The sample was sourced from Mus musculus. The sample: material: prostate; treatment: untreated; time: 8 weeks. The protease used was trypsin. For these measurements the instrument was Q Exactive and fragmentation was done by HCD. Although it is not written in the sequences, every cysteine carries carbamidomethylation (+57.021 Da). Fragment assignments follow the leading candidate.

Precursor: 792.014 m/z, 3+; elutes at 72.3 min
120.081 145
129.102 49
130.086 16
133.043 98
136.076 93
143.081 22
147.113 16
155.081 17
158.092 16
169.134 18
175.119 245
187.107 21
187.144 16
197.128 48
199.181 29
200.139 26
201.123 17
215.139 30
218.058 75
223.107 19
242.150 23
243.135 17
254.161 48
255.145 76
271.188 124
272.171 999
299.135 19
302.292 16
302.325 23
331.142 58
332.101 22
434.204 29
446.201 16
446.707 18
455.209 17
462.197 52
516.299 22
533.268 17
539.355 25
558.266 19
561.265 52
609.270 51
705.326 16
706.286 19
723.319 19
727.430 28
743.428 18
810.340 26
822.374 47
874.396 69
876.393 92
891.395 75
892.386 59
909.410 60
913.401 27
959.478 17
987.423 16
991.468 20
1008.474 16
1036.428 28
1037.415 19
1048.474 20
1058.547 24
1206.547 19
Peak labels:
y1+	175.119
y2+	272.171
y5+	558.266
y6+	705.326
y8+	876.393
y9+	1036.428
y11+	1206.547
b2+	197.128
b5+	561.265
b7+	822.374
b8+	909.410
b9+	1008.474
y1-NH3+	158.092
y2-H2O+	254.161
y2-NH3+	255.145
y18-NH3++	1037.415
b8-H2O+	891.395
b8-NH3+	892.386
a2+	169.134
a5+	533.268
internal SV	187.107
internal CG	218.058
internal PSN	299.135
internal CGL	331.142
internal CGN	332.101
internal PSNY	462.197
internal PSNYF	609.270
F immonium	120.081
C(cam) immonium	133.043
Y immonium	136.076
First choice: VPSNYFNSVCGLCGNFNGDPR, 99%
Modified residues: only the fixed ones
Explained intensity: 75%
Bond coverage: 12 of 20
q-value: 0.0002
Source protein: Mucin-2 (Fcgbpl1, E9PVG8)
Residues: 575-595
Protein's organism: Mus musculus
Observed mass: 2373.020 Da